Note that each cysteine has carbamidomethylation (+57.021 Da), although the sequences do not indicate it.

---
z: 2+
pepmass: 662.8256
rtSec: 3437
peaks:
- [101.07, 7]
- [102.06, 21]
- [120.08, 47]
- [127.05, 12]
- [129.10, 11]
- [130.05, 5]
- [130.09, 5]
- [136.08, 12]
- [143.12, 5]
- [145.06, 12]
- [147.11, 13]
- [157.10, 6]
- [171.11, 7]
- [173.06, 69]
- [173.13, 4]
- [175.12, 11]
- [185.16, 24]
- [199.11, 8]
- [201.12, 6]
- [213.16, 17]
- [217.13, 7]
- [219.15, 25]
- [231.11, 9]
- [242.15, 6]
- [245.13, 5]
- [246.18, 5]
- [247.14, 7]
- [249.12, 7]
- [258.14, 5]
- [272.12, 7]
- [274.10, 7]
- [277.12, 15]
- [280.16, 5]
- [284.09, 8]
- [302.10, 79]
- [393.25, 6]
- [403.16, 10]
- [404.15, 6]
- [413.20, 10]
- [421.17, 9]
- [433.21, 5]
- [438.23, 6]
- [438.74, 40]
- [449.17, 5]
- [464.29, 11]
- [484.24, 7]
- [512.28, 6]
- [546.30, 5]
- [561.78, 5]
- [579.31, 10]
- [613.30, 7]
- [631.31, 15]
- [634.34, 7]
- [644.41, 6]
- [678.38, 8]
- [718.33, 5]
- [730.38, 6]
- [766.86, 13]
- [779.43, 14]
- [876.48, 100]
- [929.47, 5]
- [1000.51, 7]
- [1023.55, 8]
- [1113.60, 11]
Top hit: GDEFPTVDAFVK
Reliability: 99%
Also possible: n/a
Modifications: none; Calculated mass: 1323.6347 Da; Error: +1.5 ppm; Matched intensity: 73%; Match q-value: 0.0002; Source protein: Vacuolar protein sorting-associated protein 28 homolog (PSYICH_LOCUS11564, A0A9P0GJD0); Protein's organism: Psylliodes chrysocephalus; Neutral mass: 1323.637 Da
Peak identities:
102.06: immonium E
120.08: immonium F
129.10: y1-H2O
130.09: y1-NH3
145.06: a2
147.11: y1
171.11: internal-PT-CO
173.06: b2
173.13: internal-TV-CO
199.11: internal-PT
201.12: internal-TV
217.13: internal-FP-CO
219.15: internal-FV-CO
245.13: internal-FP
246.18: y2
247.14: internal-FV
249.12: internal-EF-CO
274.10: a3
277.12: internal-EF
284.09: b3-H2O
302.10: b3
393.25: y3
413.20: internal-PTVD
421.17: a4
433.21: internal-VDAF
438.74: y8 2+
449.17: b4
464.29: y4
484.24: internal-PTVDA
512.28: y9 2+
579.31: y5
631.31: internal-PTVDAF
678.38: y6
779.43: y7
876.48: y8
1023.55: y9

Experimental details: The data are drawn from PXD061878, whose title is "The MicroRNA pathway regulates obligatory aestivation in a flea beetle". The sample is from Psylliodes chrysocephalus. Digest: trypsin. Run on Q Exactive, fragmented with HCD.